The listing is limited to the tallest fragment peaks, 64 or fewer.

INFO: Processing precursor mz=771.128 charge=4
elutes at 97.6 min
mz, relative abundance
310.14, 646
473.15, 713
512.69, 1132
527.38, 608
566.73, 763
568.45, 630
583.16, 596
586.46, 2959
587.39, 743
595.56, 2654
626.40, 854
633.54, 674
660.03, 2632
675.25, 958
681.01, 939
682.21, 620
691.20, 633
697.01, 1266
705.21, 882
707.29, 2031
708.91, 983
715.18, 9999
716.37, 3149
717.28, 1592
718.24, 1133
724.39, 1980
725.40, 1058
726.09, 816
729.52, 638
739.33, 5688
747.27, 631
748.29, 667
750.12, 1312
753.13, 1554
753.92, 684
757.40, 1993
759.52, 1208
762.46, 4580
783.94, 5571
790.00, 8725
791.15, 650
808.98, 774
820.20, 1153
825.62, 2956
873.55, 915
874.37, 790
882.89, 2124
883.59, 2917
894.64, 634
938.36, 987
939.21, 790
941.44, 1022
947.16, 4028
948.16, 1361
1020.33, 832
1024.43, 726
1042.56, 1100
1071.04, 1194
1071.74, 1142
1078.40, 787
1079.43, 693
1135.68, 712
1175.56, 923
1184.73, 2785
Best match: [+229.1629]-NELEPETFQDTTEEGNPWGIRPHR
Confidence in the match: 99%
PTMs: a TMT 6/10/11-plex tag on the N-terminus; Theoretical neutral mass: 3080.4791 Da; Explained intensity: 48%; Bonds covered: 10 of 23; Protein match: Molybdenum cofactor sulfurase (PAPYR_3385, A0ABQ8US68); Protein's organism: Paratrimastix pyriformis; Order taken from the database: N1-E2, F8-D10, E14-G15, N16-R24
Fragment ions:
566.73  y(9)++
660.03  y(11)++
724.39  y(12)++
825.62  y(14)++
1020.33  y(17)++
681.01  y(17)+++
1071.04  y(18)++
1135.68  y(19)++
790.00  y(20)+++
473.15  b(2)
586.46  b(3)
715.18  b(4)
941.44  b(6)
1042.56  b(7)
568.45  b(3)-H2O
1024.43  b(7)-H2O
808.98  b(12)-H2O++
873.55  b(13)-H2O++
595.56  y(10)++ or b(8)++
882.89  y(15)++ or b(13)++
947.16  y(16)++ or b(14)++
587.39  b(3) isotope
716.37  b(4) isotope

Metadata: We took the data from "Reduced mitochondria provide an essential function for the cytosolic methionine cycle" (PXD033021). The sample was prepared from Paratrimastix pyriformis. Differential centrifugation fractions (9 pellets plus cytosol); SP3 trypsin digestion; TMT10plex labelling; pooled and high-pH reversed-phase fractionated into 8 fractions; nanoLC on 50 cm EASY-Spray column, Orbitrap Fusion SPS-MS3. Sample conditions: material: cells; tmt channels: differential centrifugation subcellular fractions (LOPIT). Proteolysis: trypsin. Instrument: Orbitrap Fusion (fragmentation by CID). Fragments were measured at unit resolution, so match them within 0.5 m/z.